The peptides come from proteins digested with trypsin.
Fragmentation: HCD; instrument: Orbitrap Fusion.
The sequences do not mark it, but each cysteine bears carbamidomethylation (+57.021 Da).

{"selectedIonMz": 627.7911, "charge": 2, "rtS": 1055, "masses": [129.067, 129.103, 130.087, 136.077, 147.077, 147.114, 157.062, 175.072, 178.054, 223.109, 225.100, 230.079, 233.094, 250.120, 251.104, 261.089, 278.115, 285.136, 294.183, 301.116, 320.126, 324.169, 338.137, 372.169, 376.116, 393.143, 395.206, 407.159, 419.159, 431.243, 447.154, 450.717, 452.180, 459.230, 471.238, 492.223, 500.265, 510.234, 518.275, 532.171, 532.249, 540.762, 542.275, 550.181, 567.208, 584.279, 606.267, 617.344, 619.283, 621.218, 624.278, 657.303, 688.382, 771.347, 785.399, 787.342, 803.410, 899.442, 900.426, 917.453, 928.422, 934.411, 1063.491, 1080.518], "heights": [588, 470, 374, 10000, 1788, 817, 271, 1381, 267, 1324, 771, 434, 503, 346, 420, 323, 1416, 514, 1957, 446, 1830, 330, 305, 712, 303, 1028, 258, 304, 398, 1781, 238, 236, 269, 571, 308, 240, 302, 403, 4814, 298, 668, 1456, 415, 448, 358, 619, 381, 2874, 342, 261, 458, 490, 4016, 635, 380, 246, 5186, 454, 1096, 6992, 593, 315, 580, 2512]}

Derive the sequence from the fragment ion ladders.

The neutral mass of the precursor (m/z 627.7911, 2+) is 1253.568 Da.

From a start of water plus a proton (19.018), the y ions read from the C-terminal end:
y1 147.114: +128.096 = K
y2 294.183: +147.069 = F
y3 431.243: +137.060 = H
y4 518.275: +87.032 = S
y5 617.344: +99.069 = V
y6 688.382: +71.038 = A
y7 803.410: +115.028 = D
y8 917.453: +114.043 = N
y9 1080.518: +163.065 = Y
Taking the last y ion from MH+ leaves 174.06 = tentatively S + S

b-ion ladder, read starting at the N-terminus, from a single proton (1.007):
b2 175.072: +174.065 = tentatively S + S
b3 338.137: +163.065 = Y
b4 452.180: +114.043 = N
b5 567.208: +115.028 = D

So far the sequence reads (174.065 Da)YNDAVSHFK, with masses in place of the unread parts.

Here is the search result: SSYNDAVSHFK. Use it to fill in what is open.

174.065 = SS (calculated 174.064)
Calculated mass 1253.568 Da; observed 1253.568 Da.

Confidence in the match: 99%
Peaks accounted for: 147.114 y_1; 294.183 y_2; 431.243 y_3; 518.275 y_4; 617.344 y_5; 688.382 y_6; 803.410 y_7; 917.453 y_8; 459.230 y_8^2; 1080.518 y_9; 540.762 y_9^2; 584.279 y_10^2; 175.072 b_2; 338.137 b_3; 452.180 b_4; 567.208 b_5; 129.103 y_1-H2O; 130.087 y_1-NH3; 500.265 y_4-H2O; 785.399 y_7-H2O; 899.442 y_8-H2O; 900.426 y_8-NH3; 450.717 y_8-NH3^2; 1063.491 y_9-NH3; 532.249 y_9-NH3^2; 157.062 b_2-H2O; 320.126 b_3-H2O; 550.181 b_5-NH3; 621.218 b_6-NH3; 147.077 a_2; 619.283 precursor-NH3^2; 223.109 int SY-CO; 225.100 int SH; 230.079 int ND; 233.094 int SY-H2O; 250.120 int YN-CO; 251.104 int SY; 278.115 int YN; 285.136 int HF; 301.116 int NDA; 324.169 int VSH; 372.169 int SHF; 393.143 int YND; 395.206 int AVSH; 471.238 int VSHF; 136.077 imm Y